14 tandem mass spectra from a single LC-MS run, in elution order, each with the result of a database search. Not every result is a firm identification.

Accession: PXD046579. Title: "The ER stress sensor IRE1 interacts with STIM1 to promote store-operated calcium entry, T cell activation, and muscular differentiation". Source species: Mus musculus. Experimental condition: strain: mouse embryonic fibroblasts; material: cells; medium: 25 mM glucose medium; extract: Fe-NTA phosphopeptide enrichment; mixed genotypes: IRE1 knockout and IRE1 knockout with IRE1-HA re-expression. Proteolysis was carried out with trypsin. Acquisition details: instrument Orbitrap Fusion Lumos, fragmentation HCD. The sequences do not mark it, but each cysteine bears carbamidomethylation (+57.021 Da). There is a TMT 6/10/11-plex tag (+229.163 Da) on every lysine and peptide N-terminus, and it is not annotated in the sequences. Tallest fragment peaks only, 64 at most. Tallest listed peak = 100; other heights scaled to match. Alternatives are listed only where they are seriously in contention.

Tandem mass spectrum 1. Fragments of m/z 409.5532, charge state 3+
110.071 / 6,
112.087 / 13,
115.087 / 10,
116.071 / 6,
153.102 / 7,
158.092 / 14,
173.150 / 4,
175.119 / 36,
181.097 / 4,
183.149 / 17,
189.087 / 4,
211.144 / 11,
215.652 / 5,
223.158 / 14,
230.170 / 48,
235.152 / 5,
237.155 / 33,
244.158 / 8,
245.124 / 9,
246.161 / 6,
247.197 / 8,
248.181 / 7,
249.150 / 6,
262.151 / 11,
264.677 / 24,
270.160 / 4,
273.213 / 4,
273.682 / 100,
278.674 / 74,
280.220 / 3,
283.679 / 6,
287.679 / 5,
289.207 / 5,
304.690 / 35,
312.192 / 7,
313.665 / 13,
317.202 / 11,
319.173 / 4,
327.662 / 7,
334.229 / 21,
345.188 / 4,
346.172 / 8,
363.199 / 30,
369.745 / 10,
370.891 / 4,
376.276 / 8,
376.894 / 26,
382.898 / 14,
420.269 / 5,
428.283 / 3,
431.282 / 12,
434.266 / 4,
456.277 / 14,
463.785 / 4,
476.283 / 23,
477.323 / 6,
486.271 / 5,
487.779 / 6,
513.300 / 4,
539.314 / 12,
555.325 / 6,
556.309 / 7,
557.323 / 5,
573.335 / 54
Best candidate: SRT[+79.9663]PLTSR (prob. 99%)
Intensity explained: 53%
Protein's organism: Mus musculus
Observed mass: 1225.638 Da
Order not fixed by the main ion series: none
Labelled peaks: 175.12 y1+, 262.15 y2+, 363.20 y3+, 476.28 y4+, 573.34 y5+, 317.20 b1+, 237.16 b2++, 327.66 b3++, 158.09 y1-NH3+, 245.12 y2-NH3+, 345.19 y3-H2O+, 346.17 y3-NH3+, 555.33 y5-H2O+, 556.31 y5-NH3+, 456.28 b2-NH3+, 278.67 b3-H3PO4++, 434.27 b6-H3PO4++, 289.21 a1+, 376.89 prec-H3PO4+++, 183.15 internal PL-CO, 189.09 internal TS, 211.14 internal PL, 312.19 internal PLT, 112.09 Imm-R-NH3, 230.17 tag ion

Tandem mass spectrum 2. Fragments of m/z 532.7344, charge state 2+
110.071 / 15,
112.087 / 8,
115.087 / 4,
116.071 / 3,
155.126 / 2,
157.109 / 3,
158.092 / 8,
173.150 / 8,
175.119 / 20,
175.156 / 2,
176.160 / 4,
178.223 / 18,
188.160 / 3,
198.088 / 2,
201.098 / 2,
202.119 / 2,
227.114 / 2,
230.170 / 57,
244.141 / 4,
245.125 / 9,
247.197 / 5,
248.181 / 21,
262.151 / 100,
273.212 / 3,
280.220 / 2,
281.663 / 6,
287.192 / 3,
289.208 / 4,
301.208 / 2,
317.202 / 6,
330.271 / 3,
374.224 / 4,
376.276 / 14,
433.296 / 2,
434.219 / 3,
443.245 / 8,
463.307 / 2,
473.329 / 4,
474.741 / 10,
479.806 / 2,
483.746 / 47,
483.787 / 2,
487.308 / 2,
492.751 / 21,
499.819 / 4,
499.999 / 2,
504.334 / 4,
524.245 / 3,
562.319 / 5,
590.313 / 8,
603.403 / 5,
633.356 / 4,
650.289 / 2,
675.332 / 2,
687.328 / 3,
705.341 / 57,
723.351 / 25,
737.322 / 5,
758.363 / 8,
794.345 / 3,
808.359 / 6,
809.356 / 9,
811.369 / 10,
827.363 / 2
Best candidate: SGS[+79.9663]FDSR (prob. 95%)
Intensity explained: 56%
Protein's organism: Mus musculus
Observed mass: 1063.454 Da
Order not fixed by the main ion series: F4-D5
Labelled peaks: 175.12 y1+, 262.15 y2+, 524.25 y4+, 317.20 b1+, 374.22 b2+, 157.11 y1-H2O+, 158.09 y1-NH3+, 244.14 y2-H2O+, 245.13 y2-NH3+, 650.29 y6-H3PO4+, 443.25 b3-H3PO4+, 590.31 b4-H3PO4+, 705.34 b5-H3PO4+, 289.21 a1+, 483.75 prec-H3PO4++, 112.09 Imm-R-NH3, 230.17 tag ion

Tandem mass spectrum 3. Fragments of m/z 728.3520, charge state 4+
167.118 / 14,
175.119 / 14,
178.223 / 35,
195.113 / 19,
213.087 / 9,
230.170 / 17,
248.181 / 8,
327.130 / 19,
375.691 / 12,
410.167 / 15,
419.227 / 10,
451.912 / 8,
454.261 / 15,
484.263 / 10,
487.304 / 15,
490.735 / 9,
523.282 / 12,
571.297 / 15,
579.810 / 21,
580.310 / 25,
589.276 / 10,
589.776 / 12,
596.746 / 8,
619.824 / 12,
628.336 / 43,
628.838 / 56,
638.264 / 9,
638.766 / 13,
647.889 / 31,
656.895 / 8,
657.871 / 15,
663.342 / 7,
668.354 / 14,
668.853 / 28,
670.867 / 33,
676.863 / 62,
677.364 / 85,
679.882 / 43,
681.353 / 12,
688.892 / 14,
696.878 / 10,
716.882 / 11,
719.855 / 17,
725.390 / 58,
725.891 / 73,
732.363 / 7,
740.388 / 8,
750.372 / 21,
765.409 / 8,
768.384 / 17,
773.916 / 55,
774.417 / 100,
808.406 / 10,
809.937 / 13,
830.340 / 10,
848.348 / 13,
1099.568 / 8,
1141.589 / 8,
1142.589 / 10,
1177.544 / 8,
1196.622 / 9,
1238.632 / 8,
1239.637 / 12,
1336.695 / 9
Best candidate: SHS[+79.9663]GTSPDNTAPPPPPPRPQPSHSR (prob. 55%); alternatively SHSGTS[+79.9663]PDNTAPPPPPPRPQPSHSR (prob. 30%); alternatively S[+79.9663]HSGTSPDNTAPPPPPPRPQPSHSR (prob. 10%); alternatively SHSGT[+79.9663]SPDNTAPPPPPPRPQPSHSR (prob. 5%)
The peaks do not settle the modification site.
Protein's organism: Mus musculus
Observed mass: 2909.379 Da
Labelled peaks (first sequence): 175.12 y1+, 808.41 y7+, 579.81 y10++, 628.34 y11++, 419.23 y11+++, 676.86 y12++, 725.39 y13++, 773.92 y14++, 454.26 b2+, 596.75 b9++, 1141.59 y10-NH3+, 571.30 y10-NH3++, 1238.63 y11-NH3+, 619.82 y11-NH3++, 668.35 y12-NH3++, 716.88 y13-NH3++, 765.41 y14-NH3++, 523.28 b3-H3PO4+, 580.31 b4-H3PO4+, 681.35 b5-H3PO4+, 768.38 b6-H3PO4+, 848.35 b6-H2O+, 490.74 b8-H3PO4++, 638.26 b10-H2O++, 327.13 internal PDN, 230.17 tag ion, 628.84 y11++ 13C, 638.77 b10-H2O++ 13C, 677.36 y12++ 13C, 725.89 y13++ 13C, 774.42 y14++ 13C, 1142.59 y10-NH3+ 13C, 1239.64 y11-NH3+ 13C

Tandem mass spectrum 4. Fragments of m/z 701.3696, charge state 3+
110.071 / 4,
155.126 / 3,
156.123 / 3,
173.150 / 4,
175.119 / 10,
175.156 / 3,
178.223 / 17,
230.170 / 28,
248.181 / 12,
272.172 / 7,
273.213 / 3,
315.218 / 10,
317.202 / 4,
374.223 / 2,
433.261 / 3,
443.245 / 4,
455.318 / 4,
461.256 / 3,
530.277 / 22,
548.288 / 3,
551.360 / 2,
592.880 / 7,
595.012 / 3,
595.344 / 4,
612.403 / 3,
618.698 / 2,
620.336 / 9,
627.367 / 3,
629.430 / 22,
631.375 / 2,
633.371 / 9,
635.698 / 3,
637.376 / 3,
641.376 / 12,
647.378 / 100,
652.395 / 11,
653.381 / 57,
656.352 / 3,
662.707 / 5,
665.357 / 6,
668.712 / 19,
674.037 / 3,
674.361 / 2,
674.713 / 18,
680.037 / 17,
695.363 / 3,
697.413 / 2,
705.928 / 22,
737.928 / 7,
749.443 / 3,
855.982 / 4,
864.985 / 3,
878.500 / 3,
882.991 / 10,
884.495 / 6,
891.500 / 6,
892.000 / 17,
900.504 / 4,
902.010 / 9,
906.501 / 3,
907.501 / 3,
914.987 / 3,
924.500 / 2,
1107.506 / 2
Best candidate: SGSS[+79.9663]PEM[+15.9949]KDKPR (prob. 95%)
Intensity explained: 32%
Protein's organism: Mus musculus
Observed mass: 2101.087 Da
Order not fixed by the main ion series: P5-M7, K8-D9
Labelled peaks: 175.12 y1+, 272.17 y2+, 629.43 y3+, 315.22 y3++, 551.36 y5++, 737.93 y8++, 317.20 b1+, 374.22 b2+, 461.26 b3+, 612.40 y3-NH3+, 705.93 y8-CH4SO++, 443.25 b3-H2O+, 530.28 b4-H3PO4+, 433.26 a3+, 668.71 prec-H3PO4+++, 680.04 prec-CH4SO+++, 695.36 prec-H2O+++, 230.17 tag ion

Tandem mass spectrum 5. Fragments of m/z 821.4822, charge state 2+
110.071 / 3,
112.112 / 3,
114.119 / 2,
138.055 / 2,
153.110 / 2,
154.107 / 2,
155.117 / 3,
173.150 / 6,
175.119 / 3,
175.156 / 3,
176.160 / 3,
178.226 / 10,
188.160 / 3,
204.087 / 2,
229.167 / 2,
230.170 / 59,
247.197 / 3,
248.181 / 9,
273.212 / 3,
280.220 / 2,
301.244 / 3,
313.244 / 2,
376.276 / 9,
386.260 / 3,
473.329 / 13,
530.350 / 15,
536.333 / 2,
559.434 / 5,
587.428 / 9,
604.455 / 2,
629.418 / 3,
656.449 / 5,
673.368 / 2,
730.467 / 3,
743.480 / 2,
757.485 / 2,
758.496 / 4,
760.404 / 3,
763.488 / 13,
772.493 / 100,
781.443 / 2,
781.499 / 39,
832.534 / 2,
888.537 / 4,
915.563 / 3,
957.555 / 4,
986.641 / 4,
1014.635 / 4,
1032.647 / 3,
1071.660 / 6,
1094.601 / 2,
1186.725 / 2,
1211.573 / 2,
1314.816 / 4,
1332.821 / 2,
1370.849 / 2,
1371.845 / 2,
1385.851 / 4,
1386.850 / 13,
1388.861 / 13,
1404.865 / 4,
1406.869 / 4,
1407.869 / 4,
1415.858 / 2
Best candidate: KS[+79.9663]SATVGPK (prob. 98%)
Intensity explained: 54%
Protein's organism: Mus musculus
Observed mass: 1640.950 Da
Order not fixed by the main ion series: S3-A4
Labelled peaks: 376.28 y1+, 473.33 y2+, 530.35 y3+, 629.42 y4+, 730.47 y5+, 888.54 y7+, 587.43 b1+, 957.56 y8-H3PO4+, 656.45 b2-H3PO4+, 743.48 b3-H3PO4+, 915.56 b5-H3PO4+, 1014.64 b6-H3PO4+, 1094.60 b6-H2O+, 1071.66 b7-H3PO4+, 536.33 b7-H3PO4++, 559.43 a1+, 772.49 prec-H3PO4++, 230.17 tag ion

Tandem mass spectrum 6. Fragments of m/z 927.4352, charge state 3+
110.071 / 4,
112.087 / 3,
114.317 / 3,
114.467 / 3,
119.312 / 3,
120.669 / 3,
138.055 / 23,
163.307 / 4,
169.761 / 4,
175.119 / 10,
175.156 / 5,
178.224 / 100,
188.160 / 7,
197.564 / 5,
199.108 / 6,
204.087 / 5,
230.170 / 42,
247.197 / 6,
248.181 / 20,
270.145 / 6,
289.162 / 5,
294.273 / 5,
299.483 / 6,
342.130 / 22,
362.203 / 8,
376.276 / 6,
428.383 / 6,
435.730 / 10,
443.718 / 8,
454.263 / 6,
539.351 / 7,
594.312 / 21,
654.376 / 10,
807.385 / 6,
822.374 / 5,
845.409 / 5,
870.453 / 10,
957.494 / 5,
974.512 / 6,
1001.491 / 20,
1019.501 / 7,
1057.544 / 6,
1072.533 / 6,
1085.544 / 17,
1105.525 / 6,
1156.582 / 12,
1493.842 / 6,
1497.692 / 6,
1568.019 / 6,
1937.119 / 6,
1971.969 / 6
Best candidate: HSLSSESQAPEDIAPPGSS[+79.9663]PHANR (prob. 85%); alternatively HSLSSESQAPEDIAPPGS[+79.9663]SPHANR (prob. 15%)
The peaks do not settle the modification site.
Intensity explained: 44%
Protein's organism: Mus musculus
Observed mass: 2779.284 Da
Order not fixed by the main ion series: H1-S2, L3-S4, S5-E6, S7-Q8, P10-D12, I13-S19, P20-A22
Labelled peaks (first sequence): 175.12 y1+, 289.16 y2+, 594.31 y5+, 454.26 b2+, 654.38 b4+, 870.45 b6+, 435.73 b6++, 1085.54 b8+, 1156.58 b9+, 1497.69 b12+, 807.39 y8-H3PO4+, 1001.49 y10-H3PO4+, 1072.53 y11-H3PO4+, 362.20 b5-H2O++, 539.35 a3+, 1057.54 a8+, 342.13 internal PED, 110.07 Imm-H, 112.09 Imm-R-NH3, 230.17 tag ion

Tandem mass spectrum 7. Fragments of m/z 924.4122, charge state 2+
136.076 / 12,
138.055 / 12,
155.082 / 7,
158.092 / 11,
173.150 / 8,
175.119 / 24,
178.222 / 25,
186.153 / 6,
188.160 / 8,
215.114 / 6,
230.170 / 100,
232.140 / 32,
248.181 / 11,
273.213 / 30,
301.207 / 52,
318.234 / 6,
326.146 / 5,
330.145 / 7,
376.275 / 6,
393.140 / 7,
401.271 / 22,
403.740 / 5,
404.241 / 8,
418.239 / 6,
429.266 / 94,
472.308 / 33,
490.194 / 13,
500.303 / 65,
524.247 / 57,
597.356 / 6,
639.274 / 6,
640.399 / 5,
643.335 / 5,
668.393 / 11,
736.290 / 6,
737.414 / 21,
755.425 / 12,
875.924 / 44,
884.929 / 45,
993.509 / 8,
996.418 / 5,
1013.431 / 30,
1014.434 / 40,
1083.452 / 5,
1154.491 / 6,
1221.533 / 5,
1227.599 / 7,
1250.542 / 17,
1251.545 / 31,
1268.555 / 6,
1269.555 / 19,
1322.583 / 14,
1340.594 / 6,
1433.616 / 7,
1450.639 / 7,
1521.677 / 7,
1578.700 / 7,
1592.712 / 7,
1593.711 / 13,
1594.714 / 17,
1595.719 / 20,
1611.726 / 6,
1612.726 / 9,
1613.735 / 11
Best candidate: AQAPAS[+79.9663]PYNDYEGR (prob. 99%)
Intensity explained: 57%
Protein's organism: Mus musculus
Observed mass: 1846.810 Da
Order not fixed by the main ion series: P7-N9, Y11-E12
Labelled peaks: 175.12 y1+, 232.14 y2+, 524.25 y4+, 639.27 y5+, 1013.43 y8+, 301.21 b1+, 429.27 b2+, 500.30 b3+, 597.36 b4+, 668.39 b5+, 158.09 y1-NH3+, 215.11 y2-NH3+, 736.29 y6-NH3+, 1250.54 y11-H3PO4+, 737.41 b6-H3PO4+, 273.21 a1+, 401.27 a2+, 472.31 a3+, 640.40 a5+, 393.14 internal YND, 490.19 internal PYND, 136.08 Imm-Y, 230.17 tag ion

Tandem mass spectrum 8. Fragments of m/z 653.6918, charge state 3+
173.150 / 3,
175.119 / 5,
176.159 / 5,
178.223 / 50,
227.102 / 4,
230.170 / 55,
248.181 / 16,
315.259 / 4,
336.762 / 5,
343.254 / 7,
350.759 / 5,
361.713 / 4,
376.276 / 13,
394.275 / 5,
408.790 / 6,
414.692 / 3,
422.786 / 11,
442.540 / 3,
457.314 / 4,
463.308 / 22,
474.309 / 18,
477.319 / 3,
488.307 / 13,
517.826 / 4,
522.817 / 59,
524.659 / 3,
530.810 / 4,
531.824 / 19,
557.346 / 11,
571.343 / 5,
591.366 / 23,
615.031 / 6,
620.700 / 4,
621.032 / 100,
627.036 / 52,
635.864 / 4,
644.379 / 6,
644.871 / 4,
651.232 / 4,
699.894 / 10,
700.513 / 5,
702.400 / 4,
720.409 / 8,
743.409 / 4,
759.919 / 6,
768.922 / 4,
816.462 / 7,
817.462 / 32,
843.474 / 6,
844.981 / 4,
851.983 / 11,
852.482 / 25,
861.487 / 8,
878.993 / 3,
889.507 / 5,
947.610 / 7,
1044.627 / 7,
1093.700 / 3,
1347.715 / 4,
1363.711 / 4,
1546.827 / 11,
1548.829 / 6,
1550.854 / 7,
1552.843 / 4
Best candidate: LKSGMS[+79.9663]PEQSK (prob. 99%)
Intensity explained: 53%
Protein's organism: Mus musculus
Observed mass: 1958.054 Da
Order not fixed by the main ion series: none
Labelled peaks: 376.28 y1+, 463.31 y2+, 591.37 y3+, 720.41 y4+, 817.46 y5+, 343.25 b1+, 700.51 b2+, 350.76 b2++, 394.28 b3++, 422.79 b4++, 488.31 b5++, 702.40 y4-H2O+, 759.92 y10-H3PO4++, 1044.63 b6-H3PO4+, 522.82 b6-H3PO4++, 571.34 b7-H3PO4++, 635.86 b8-H3PO4++, 699.89 b9-H3PO4++, 743.41 b10-H3PO4++, 315.26 a1+, 621.03 prec-H3PO4+++, 227.10 internal PE, 230.17 tag ion

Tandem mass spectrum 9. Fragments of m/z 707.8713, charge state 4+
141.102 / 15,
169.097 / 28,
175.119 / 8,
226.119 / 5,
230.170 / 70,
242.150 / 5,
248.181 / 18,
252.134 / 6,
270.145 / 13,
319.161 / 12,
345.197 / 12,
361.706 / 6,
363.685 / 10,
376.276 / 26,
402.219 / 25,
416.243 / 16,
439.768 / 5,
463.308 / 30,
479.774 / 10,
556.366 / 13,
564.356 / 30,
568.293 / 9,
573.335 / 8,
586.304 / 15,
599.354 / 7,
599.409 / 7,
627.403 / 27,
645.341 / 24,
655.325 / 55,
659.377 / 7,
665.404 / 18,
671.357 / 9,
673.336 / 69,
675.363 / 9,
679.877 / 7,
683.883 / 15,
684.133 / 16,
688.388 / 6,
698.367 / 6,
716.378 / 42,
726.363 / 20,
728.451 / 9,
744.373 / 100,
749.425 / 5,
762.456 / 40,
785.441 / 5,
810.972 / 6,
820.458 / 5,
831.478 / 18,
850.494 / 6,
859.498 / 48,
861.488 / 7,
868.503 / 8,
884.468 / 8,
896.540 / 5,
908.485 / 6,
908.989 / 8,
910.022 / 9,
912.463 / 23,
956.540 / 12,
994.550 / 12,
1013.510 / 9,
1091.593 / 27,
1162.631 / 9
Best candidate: DGPSSAPATPTKAPYS[+79.9663]PTTSK (prob. 99%)
Intensity explained: 79%
Protein's organism: Mus musculus
Observed mass: 2827.456 Da
Order not fixed by the main ion series: P3-S4, P7-A8, P10-A13, P14-S16
Labelled peaks: 376.28 y1+, 463.31 y2+, 564.36 y3+, 665.40 y4+, 762.46 y5+, 908.49 y12++, 345.20 b1+, 402.22 b2+, 586.30 b4+, 673.34 b5+, 744.37 b6+, 912.46 b8+, 1013.51 b9+, 820.46 b13++, 831.48 y6-H3PO4+, 416.24 y6-H3PO4++, 994.55 y7-H3PO4+, 1091.59 y8-H3PO4+, 1162.63 y9-H3PO4+, 810.97 y11-H3PO4++, 859.50 y12-H3PO4++, 910.02 y13-H3PO4++, 568.29 b4-H2O+, 655.33 b5-H2O+, 726.36 b6-H2O+, 645.34 a5+, 716.38 a6+, 884.47 a8+, 141.10 internal AP-CO, 169.10 internal AP, 252.13 internal PAT-H2O, 270.15 internal PAT, 556.37 internal PTK, 627.40 internal PTKA, 230.17 tag ion, 908.99 y12++ 13C

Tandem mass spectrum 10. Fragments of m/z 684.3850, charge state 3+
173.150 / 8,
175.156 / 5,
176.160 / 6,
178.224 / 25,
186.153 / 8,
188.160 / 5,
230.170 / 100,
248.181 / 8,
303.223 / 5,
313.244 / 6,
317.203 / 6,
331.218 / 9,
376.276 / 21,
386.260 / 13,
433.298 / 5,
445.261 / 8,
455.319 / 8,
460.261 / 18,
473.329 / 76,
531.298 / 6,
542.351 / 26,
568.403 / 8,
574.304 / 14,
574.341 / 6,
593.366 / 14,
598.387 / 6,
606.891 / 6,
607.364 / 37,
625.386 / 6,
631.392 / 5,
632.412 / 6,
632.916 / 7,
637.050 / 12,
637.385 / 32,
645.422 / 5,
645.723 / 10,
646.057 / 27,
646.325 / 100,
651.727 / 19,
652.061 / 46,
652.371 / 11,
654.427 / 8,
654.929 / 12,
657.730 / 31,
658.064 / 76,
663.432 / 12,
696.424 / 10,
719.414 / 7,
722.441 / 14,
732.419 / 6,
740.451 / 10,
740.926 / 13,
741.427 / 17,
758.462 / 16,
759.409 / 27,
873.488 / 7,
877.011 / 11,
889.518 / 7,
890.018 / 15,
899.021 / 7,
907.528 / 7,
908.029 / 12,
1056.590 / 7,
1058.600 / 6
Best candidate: TEADLPKPTS[+79.9663]PK (prob. 98%)
Intensity explained: 48%
Observed mass: 2050.133 Da
Order not fixed by the main ion series: P6-K7, P8-S10
Labelled peaks: 376.28 y1+, 473.33 y2+, 331.22 b1+, 460.26 b2+, 531.30 b3+, 646.33 b4+, 759.41 b5+, 607.36 b7++, 455.32 y2-H2O+, 542.35 y3-H3PO4+, 740.45 y5-H3PO4+, 654.43 y8-H3PO4++, 740.93 b10-H3PO4++, 303.22 a1+, 651.73 prec-H3PO4+++, 568.40 internal LPK, 230.17 tag ion, 654.93 y8-H3PO4++ 13C, 741.43 b10-H3PO4++ 13C

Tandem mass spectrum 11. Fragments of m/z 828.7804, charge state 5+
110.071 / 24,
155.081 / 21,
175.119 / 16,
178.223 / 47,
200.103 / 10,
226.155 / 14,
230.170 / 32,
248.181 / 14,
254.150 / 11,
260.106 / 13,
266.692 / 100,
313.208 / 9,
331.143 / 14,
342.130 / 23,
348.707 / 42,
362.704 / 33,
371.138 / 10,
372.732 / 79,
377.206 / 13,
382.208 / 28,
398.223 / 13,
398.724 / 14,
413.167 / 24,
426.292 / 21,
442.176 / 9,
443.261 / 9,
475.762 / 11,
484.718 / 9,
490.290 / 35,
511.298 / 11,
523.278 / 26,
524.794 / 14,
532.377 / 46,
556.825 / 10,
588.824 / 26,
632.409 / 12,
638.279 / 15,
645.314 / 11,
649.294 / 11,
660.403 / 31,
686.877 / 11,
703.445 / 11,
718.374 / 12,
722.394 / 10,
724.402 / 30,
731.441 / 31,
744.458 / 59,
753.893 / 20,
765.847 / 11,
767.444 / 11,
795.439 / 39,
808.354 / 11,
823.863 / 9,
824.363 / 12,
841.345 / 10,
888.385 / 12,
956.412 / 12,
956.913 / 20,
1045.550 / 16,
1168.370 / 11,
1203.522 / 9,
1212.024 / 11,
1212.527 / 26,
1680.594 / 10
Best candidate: M[+15.9949]LPHAPGVQMQAIPEDAVHEDS[+79.9663]GDEDGEDPDKR (prob. 99%)
Intensity explained: 73%
Protein's organism: Mus musculus
Observed mass: 4138.866 Da
Order not fixed by the main ion series: P3-H4, P6-V8, M10-Q11, I13-D24, E25-D26, G27-D29, P30-D31
Labelled peaks: 175.12 y1+, 532.38 y2+, 266.69 y2++, 744.46 y4+, 372.73 y4++, 1045.55 y7+, 523.28 y7++, 645.31 y9++, 377.21 b1+, 490.29 b2+, 724.40 b4+, 362.70 b4++, 795.44 b5+, 398.22 b5++, 524.79 b8++, 588.82 b9++, 718.37 b11++, 753.89 b12++, 765.85 y12-H3PO4++, 956.41 y15-H3PO4++, 1212.02 y20-H3PO4++, 426.29 b2-CH4SO+, 660.40 b4-CH4SO+, 731.44 b5-CH4SO+, 767.44 a5+, 155.08 internal PG, 200.10 internal QA, 254.15 internal PGV, 260.11 internal QM, 331.14 internal MQA, 342.13 internal PED, 382.21 internal PGVQ, 413.17 internal PEDA, 649.29 internal PEDAVH, 110.07 Imm-H, 230.17 tag ion, 956.91 y15-H3PO4++ 13C, 1212.53 y20-H3PO4++ 13C

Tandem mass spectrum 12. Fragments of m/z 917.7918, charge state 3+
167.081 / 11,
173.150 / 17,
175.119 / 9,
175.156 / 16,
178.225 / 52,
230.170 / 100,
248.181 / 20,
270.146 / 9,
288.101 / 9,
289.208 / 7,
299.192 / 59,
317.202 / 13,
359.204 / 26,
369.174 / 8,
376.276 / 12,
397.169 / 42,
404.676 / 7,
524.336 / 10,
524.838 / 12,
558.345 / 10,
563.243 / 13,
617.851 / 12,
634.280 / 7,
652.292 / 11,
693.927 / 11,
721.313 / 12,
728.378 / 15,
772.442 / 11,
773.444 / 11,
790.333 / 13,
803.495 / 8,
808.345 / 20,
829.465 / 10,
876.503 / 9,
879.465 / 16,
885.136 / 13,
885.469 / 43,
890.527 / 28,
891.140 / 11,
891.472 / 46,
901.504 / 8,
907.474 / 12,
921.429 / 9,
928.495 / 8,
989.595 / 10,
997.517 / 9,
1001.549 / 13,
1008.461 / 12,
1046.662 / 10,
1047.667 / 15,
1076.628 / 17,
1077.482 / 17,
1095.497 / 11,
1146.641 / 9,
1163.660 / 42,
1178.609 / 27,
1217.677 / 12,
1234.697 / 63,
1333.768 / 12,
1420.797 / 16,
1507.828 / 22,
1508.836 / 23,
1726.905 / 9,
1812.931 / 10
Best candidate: S[+79.9663]PSASSLSSMSSVASSVSSKPSR (prob. 99%)
Intensity explained: 52%
Protein's organism: Mus musculus
Observed mass: 2750.354 Da
Order not fixed by the main ion series: P2-A4, S5-L7, S8-M10, S19-K20, P21-S22
Labelled peaks: 175.12 y1+, 359.20 y3+, 803.50 y5+, 890.53 y6+, 989.60 y7+, 1076.63 y8+, 1163.66 y9+, 1234.70 y10+, 617.85 y10++, 1333.77 y11+, 1420.80 y12+, 1507.83 y13+, 1812.93 y16+, 397.17 b1+, 652.29 b4+, 1146.64 y9-NH3+, 1217.68 y10-NH3+, 563.24 b3-H2O+, 634.28 b4-H2O+, 721.31 b5-H2O+, 728.38 b6-H3PO4+, 808.35 b6-H2O+, 921.43 b7-H2O+, 928.50 b8-H3PO4+, 1008.46 b8-H2O+, 1095.50 b9-H2O+, 369.17 a1+, 885.14 prec-H3PO4+++, 230.17 tag ion, 1508.84 y13+ 13C

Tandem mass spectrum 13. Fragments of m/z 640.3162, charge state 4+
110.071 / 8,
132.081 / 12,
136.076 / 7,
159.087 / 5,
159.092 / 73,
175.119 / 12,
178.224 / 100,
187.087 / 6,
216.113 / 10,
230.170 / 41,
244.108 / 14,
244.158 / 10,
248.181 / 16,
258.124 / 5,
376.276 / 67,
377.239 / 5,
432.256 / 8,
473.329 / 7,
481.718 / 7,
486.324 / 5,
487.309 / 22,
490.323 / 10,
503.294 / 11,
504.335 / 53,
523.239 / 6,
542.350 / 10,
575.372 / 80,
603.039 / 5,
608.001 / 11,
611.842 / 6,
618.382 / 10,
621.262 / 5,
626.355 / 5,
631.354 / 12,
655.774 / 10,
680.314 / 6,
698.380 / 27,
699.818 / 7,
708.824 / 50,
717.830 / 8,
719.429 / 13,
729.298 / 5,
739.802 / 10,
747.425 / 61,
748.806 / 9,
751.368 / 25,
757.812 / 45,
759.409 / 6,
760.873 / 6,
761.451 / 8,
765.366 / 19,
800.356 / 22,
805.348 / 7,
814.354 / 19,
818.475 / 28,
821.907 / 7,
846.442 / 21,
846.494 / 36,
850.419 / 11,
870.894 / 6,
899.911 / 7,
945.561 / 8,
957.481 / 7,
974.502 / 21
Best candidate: DRQS[+79.9663]PSTCSEGLLGWAQK (prob. 70%); alternatively DRQSPS[+79.9663]TCSEGLLGWAQK (prob. 15%); alternatively DRQSPST[+79.9663]CSEGLLGWAQK (prob. 10%)
The peaks do not settle the modification site.
Protein's organism: Mus musculus
Observed mass: 2557.236 Da
Labelled peaks (first sequence): 376.28 y1+, 504.34 y2+, 575.37 y3+, 761.45 y4+, 818.48 y5+, 621.26 b8++, 729.30 b10++, 757.81 b11++, 814.35 b12++, 870.89 b13++, 486.32 y2-H2O+, 487.31 y2-NH3+, 244.16 y2-NH3++, 698.38 b4-H3PO4+, 481.72 b6-H2O++, 655.77 b9-H2O++, 680.31 b10-H3PO4++, 708.82 b11-H3PO4++, 748.81 b11-H2O++, 765.37 b12-H3PO4++, 805.35 b12-H2O++, 821.91 b13-H3PO4++, 850.42 b14-H3PO4++, 216.11 internal GW-CO, 244.11 internal GW, 258.12 internal WA, 159.09 Imm-W, 230.17 tag ion

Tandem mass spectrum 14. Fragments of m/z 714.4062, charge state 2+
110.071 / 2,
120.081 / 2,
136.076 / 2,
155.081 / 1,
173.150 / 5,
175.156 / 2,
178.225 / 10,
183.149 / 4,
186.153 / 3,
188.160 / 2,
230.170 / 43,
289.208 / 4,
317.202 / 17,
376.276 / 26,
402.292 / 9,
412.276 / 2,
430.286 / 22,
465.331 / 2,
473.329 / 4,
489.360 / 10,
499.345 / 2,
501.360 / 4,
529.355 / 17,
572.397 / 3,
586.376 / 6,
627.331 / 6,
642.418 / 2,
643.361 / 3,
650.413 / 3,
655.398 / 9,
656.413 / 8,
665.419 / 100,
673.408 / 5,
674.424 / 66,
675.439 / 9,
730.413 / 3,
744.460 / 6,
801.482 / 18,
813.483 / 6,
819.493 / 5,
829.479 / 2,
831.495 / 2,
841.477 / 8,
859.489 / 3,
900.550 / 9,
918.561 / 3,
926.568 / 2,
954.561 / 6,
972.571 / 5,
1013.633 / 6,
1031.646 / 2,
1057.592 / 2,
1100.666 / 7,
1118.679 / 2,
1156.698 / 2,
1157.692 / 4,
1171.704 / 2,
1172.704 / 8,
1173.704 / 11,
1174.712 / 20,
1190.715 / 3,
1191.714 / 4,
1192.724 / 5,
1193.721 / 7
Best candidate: SLVGS[+79.9663]WLK (prob. 99%)
Intensity explained: 57%
Observed mass: 1426.798 Da
Order not fixed by the main ion series: none
Labelled peaks: 376.28 y1+, 489.36 y2+, 675.44 y3+, 317.20 b1+, 430.29 b2+, 529.36 b3+, 586.38 b4+, 744.46 y4-H3PO4+, 801.48 y5-H3PO4+, 900.55 y6-H3PO4+, 1013.63 y7-H3PO4+, 412.28 b2-H2O+, 655.40 b5-H3PO4+, 841.48 b6-H3PO4+, 954.56 b7-H3PO4+, 289.21 a1+, 402.29 a2+, 501.36 a3+, 665.42 prec-H3PO4++, 230.17 tag ion
Another precursor seems to contribute: MIAGQVLDINLAAEPK (3+), giving 473.33 y2+, 673.41 y4+, 730.41 b5+, 829.48 b6+, 1057.59 b8+